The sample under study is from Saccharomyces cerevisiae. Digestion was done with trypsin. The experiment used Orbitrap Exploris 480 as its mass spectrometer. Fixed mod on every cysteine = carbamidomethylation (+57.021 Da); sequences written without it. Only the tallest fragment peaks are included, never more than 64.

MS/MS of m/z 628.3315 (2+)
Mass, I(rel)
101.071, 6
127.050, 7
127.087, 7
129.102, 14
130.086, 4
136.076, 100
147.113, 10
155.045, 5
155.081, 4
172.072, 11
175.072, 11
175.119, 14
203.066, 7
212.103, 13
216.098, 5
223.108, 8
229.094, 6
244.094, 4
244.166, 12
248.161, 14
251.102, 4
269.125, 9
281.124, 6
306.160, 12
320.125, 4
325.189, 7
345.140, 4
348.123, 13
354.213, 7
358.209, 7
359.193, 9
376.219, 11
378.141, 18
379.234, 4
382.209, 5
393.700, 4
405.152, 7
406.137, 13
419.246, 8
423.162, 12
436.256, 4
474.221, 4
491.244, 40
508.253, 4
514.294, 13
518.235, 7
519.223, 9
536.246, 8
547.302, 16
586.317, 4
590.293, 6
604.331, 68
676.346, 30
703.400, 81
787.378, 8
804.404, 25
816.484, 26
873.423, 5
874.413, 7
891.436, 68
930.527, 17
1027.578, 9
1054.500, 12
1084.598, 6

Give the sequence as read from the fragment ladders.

The precursor, m/z 628.3315 with charge state 2+, has neutral mass 1254.648 Da.

y ladder as read from the C-terminus, with water plus a proton (19.018) as the base:
y1 147.113: +128.095 = K
y2 248.161: +101.048 = T
y3 376.219: +128.058 = Q
y4 491.244: +115.025 = D
y5 604.331: +113.087 = L/I
y6 703.400: +99.069 = V
y7 816.484: +113.084 = L/I
y8 930.527: +114.043 = N
y9 1027.578: +97.051 = P
y10 1084.598: +57.020 = G
MH+ minus the last y ion: 171.06 = possibly G + N (order not shown)

Take a proton (1.007) as the start and read the b series from the N-terminus:
b2 172.072: +171.065 = possibly G + N (order not shown)
b3 229.094: +57.022 = G

Result: [171.065 Da]GPNLVLDQTK, incomplete where a mass is shown. Mass does not tell L from I, so L stands for either.

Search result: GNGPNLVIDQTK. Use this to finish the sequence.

171.065 Da is GN, whose residues add up to 171.064.
Its calculated mass is 1254.657 Da, and the precursor gives 1254.648.

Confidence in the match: 0.90
What each peak is: imm(Q) (101.07) | internal GP-CO (127.09) | y1-H2O (129.10) | y1-NH3 (130.09) | y1 (147.11) | b2-NH3 (155.05) | internal GP (155.08) | b2 (172.07) | internal PN (212.10) | internal DQ-CO (216.10) | b3 (229.09) | internal DQ (244.09) | y2 (248.16) | internal NGP (269.13) | internal PNL (325.19) | internal DQT (345.14) | y3-H2O (358.21) | y3-NH3 (359.19) | y3 (376.22) | internal GPNL (382.21) | b5-NH3 (423.16) | y4-NH3 (474.22) | y4 (491.24) | y9^2 (514.29) | b6-NH3 (536.25) | y5-H2O (586.32) | y5 (604.33) | y6 (703.40) | y7 (816.48) | y8 (930.53) | y9 (1027.58) | y10 (1084.60)